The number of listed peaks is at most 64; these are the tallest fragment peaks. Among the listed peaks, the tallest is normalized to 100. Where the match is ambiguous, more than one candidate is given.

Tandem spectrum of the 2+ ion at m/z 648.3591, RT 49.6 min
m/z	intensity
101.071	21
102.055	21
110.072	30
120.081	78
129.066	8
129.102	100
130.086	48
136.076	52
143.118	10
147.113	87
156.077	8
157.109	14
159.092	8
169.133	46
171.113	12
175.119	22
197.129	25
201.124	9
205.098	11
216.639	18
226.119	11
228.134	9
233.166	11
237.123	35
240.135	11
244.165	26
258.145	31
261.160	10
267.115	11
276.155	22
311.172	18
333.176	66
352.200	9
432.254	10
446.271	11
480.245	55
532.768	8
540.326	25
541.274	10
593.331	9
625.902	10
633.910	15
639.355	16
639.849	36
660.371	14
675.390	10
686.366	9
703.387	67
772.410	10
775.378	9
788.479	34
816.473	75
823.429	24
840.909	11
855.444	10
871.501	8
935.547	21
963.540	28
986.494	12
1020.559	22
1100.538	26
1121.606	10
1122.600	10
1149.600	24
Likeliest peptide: RQAALYIFGEK
Certainty: 99%
Mods: none
Elemental formula: C60H94N16O16
Cleavages seen: 6 of 10
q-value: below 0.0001
Interpreted peaks:
101.071 → imm. Q
102.055 → imm. E
120.081 → imm. F
129.102 → y1-H2O+
130.086 → y1-NH3+
136.076 → imm. Y
147.113 → y1+
205.098 → int. FG
233.166 → int. IF-CO
258.145 → y2-H2O+
261.160 → int. IF
276.155 → y2+
333.176 → y3+
352.200 → b6++
480.245 → y4+
540.326 → b5+
593.331 → y5+
639.355 → prec-H2O++
639.849 → prec-NH3++
675.390 → a6+
686.366 → b6-NH3+
703.387 → b6+
788.479 → a7+
816.473 → b7+
935.547 → a8+
963.540 → b8+
1020.559 → b9+
1121.606 → y10-H2O+
1122.600 → y10-H2O+ M+1
1149.600 → b10+

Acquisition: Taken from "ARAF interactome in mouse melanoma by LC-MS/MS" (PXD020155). Sample origin: Mus musculus. Conditions of this sample: strain: NRAS-mutated mouse melanoma cells; material: cultured melanoma cells; medium: HAM F-12 with 10% fetal bovine serum; extract: anti-ARAF immunoprecipitation, on-bead tryptic digest. enzyme=trypsin. Recorded with HCD fragmentation (instrument: Q Exactive HF-X).